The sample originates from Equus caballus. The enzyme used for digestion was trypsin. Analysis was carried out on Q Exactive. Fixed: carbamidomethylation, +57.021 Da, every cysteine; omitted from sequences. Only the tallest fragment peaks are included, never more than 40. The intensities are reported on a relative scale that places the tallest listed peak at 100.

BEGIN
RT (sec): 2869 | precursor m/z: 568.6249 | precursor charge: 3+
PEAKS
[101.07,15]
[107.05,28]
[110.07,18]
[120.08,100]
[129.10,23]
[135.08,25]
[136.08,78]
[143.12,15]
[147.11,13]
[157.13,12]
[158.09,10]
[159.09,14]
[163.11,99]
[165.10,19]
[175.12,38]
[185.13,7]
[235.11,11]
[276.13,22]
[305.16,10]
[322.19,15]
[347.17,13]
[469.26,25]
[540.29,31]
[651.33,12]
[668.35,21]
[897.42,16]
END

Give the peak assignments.
Q immonium = 101.07 | F immonium = 120.08 | Y immonium = 136.08 | internal AI-CO = 157.13 | y1-NH3 = 158.09 | y1 = 175.12 | internal AI = 185.13 | internal AY = 235.11 | b2 = 276.13 | y2-NH3 = 305.16 | y2 = 322.19 | b3 = 347.17 | y3 = 469.26 | y4 = 540.29 | y5-NH3 = 651.33 | y5 = 668.35 | y7 = 897.42

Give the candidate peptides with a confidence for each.
FQAIAYLNDQAFFR (almost certain, 99%)

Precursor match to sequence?
Referenced to the computed m/z of 568.6229, the error is +3.6 ppm.